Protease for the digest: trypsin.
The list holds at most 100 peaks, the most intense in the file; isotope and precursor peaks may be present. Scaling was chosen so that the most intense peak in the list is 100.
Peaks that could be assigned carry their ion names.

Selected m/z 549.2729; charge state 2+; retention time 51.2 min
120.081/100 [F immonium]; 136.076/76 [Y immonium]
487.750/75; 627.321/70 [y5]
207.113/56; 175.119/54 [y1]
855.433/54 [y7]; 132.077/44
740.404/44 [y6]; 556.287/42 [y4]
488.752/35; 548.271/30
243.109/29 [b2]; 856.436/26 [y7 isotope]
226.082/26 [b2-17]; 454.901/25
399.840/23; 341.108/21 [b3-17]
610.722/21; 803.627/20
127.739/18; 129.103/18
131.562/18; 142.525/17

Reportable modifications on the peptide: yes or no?
No reportable modification.

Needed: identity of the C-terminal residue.
R (arginine).

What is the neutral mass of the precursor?
That works out to 1096.531 Da: (m/z − 1.00728) × 2.

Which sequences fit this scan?
NQDIAAFYR
Reliability: 99%
Competing matches: -

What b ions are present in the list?
b2.